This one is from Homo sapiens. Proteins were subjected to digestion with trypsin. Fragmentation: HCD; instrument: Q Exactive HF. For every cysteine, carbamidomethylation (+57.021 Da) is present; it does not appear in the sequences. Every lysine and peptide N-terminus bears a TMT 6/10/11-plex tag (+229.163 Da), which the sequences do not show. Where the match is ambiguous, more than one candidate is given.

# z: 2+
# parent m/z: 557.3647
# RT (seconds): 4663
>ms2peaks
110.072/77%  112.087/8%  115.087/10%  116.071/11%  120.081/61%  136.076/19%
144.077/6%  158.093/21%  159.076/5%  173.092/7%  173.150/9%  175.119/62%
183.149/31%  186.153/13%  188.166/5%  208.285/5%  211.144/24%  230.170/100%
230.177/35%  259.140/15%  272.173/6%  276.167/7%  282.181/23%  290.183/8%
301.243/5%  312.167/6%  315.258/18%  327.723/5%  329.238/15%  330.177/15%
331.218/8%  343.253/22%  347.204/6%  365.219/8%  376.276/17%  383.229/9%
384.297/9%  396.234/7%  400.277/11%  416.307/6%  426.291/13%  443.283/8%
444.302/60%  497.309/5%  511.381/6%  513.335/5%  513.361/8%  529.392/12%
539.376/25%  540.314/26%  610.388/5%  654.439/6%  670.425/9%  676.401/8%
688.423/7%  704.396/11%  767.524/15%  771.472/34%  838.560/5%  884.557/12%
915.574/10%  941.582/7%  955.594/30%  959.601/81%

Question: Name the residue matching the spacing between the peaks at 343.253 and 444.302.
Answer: Gap: 101.049 | Match: threonine (T) | Residue mass: 101.048

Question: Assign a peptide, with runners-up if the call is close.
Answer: ITIPIATR, confident, 99%

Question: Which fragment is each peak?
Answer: 175.119 y1 +R; 276.167 y2 +T; 347.204 y3 +A; 670.425 y6 +IPI; 771.472 y7 +T; 343.253 b1 +I; 444.302 b2 +T; 654.439 b4 +IP; 767.524 b5 +I; 838.560 b6 +A; 158.093 y1-NH3; 259.140 y2-NH3; 330.177 y3-NH3; 540.314 y5-NH3; 426.291 b2-H2O; 539.376 b3-H2O; 315.258 a1; 416.307 a2; 529.392 a3; 282.181 internal PIA; 383.229 internal PIAT; 112.087 R-NH3 immonium; 230.170 tag ion

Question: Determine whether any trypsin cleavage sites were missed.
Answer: None present.